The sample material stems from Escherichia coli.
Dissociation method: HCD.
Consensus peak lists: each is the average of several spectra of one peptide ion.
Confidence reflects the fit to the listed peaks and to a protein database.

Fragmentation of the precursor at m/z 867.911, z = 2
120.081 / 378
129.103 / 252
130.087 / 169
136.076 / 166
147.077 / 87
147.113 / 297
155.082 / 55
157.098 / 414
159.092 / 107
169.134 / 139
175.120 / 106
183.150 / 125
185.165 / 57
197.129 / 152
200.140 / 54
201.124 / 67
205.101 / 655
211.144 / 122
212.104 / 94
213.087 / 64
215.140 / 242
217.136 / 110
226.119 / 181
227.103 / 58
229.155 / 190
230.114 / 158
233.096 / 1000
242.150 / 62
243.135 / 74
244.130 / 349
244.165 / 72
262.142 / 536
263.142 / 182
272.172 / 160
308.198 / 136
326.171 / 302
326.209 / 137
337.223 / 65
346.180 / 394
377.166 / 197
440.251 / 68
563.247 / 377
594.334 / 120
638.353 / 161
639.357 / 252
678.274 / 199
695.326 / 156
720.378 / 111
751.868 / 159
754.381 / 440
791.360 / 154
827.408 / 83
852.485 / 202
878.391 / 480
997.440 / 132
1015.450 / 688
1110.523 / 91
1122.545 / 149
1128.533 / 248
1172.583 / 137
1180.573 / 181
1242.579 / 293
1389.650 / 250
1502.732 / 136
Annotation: y1 +K (147.11), y2 +D (262.14), y3 +D (377.17), y4 +W (563.25), y5 +D (678.27), y6 +L (791.36), y7 +S (878.39), y8 +H (1015.45), y9 +I (1128.53), y10 +N (1242.58), y11 +F (1389.65), y11++ (695.33), y12 +L (1502.73), y12++ (751.87), b2 +TM (233.10), b3 +L (346.18), b6 +FNI (720.38), b10 (1172.58), y1-H2O (129.10), y1-NH3 (130.09), y2-H2O (244.13), y8-H2O (997.44), y9-H2O (1110.52), a2 (205.10), int. SL (201.12), F immonium (120.08), W immonium (159.09), y2 iso1 (263.14)
Peptide candidates:
#1 TMLFNIHSLDWDDK 99%
Formula: C78H115N19O24S
Matched intensity: 61%